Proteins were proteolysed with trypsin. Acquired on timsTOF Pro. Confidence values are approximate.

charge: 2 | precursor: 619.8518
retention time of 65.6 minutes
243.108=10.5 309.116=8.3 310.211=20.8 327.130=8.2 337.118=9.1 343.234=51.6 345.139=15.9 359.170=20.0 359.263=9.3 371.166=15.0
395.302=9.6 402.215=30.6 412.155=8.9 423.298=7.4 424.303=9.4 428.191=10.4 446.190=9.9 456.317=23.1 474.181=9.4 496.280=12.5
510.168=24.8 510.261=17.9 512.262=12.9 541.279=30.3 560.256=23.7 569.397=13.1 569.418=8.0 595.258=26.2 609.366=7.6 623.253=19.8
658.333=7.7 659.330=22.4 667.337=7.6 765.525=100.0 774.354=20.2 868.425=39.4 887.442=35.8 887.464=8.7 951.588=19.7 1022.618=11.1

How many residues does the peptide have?
Length: 12 residues.

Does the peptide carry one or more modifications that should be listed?
Negative.

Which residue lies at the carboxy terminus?
The residue is lysine (K).

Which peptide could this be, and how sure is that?
#1 TDAGEPVLIPVK [firm]

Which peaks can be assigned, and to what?
310.21 -> internal-PVL | 327.13 -> b4-H2O | 343.23 -> y3 | 345.14 -> b4 | 423.30 -> internal-PVLI | 446.19 -> a5 | 456.32 -> y4 | 474.18 -> b5 | 569.40 -> y5 | 765.53 -> y7 | 951.59 -> y9 | 1022.62 -> y10

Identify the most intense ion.
m/z 765.525 is labelled y7, which refers to the last 7 residues (PVLIPVK), charge 1+.

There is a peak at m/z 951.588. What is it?
m/z 951.588 is assigned as y9, that is, the last 9 residues (GEPVLIPVK), charge 1+.

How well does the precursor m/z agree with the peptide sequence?
Against the calculated m/z of 619.8532, the error is -2.2 ppm.